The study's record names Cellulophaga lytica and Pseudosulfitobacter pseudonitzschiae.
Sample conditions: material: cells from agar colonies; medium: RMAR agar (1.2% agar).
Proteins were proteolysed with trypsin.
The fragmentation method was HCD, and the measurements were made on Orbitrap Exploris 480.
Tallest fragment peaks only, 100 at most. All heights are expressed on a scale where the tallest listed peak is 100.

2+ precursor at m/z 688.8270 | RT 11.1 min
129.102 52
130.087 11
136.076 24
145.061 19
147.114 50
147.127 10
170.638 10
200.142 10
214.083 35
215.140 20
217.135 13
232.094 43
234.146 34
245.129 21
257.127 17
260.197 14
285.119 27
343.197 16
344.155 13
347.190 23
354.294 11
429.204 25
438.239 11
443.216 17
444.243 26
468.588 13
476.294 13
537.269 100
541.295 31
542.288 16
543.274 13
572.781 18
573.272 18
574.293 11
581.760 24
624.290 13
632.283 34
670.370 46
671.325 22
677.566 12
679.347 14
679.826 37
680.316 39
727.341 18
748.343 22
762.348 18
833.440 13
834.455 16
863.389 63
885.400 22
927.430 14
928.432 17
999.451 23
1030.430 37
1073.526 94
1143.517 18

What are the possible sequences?
  LTYNHDDGNISK [0.99]

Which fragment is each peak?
{"y1": 147.114, "y2": 234.146, "y7": 748.343, "y8": 885.400, "y8(2+)": 443.216, "y9": 999.451, "y10(2+)": 581.760, "y11(2+)": 632.283, "b2": 215.140, "b9": 1030.430, "b10": 1143.517, "y1-H2O": 129.102, "y1-NH3": 130.087, "y4-NH3": 444.243, "precursor-H2O(2+)": 679.826, "precursor-NH3(2+)": 680.316, "immonium Y": 136.076}
Apparently also in the isolation window: SGSAPITHYDAEK, charge 2, m/z 688.33; its peaks: b2 145.061, b3 232.094, y6 762.348, y7 863.389, y9 1073.526